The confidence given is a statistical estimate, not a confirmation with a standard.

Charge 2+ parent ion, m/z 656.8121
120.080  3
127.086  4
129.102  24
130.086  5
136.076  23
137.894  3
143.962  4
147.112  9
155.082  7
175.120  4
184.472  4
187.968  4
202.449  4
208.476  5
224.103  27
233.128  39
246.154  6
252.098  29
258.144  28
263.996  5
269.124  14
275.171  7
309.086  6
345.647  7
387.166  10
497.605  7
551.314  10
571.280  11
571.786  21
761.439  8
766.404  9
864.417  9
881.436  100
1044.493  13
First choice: NGPYN(deam)GSAYIQK [confident, 98%]
Modified residues: deamidation on N5 | Molecular formula: C58H85N15O20 | Theoretical neutral mass: 1311.6095 Da | Protein match: Mitochondrial import inner membrane translocase subunit TIM16, putative (PF3D7_0513500, Q8I3X2) | Location: 97-108 | Species: Plasmodium falciparum
Peak identities:
y1 147.112
y2 275.171
y4 551.314
y7 766.404
y8 881.436
y9 1044.493
y10^2 571.280
b3 269.124
y1-18 129.102
y1-17 130.086
y2-17 258.144
y8-17 864.417
b3-17 252.098
internal-GP-28 127.086
internal-GP 155.082
immonium Y 136.076

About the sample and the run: Sample source (organism): Plasmodium falciparum 3D7. The study tests how inhibiting N-myristoyltransferase with IMP-1002 during schizogony affects protein myristoylation in synchronized blood-stage Plasmodium falciparum. Parasites were metabolically labelled with the myristic acid analogue YnMyr for 11 hours (34 to 45 hours post-invasion) in the presence of IMP-1002 or DMSO. Labelled proteins were click-tagged, enriched on neutravidin and quantified label-free, with 3 biological replicates each injected 3 times. Recorded for this sample: strain: 3D7; material: schizont-stage parasites (saponin-lysed infected erythrocytes); treatment: vehicle (DMSO); time: 11 hours labelling, 34 to 45 hours post-invasion; medium: RPMI 1640 with Albumax II; extract: YnMyr-labelled proteins, neutravidin enriched. The proteins had been digested by trypsin. Acquisition instrument: Q Exactive.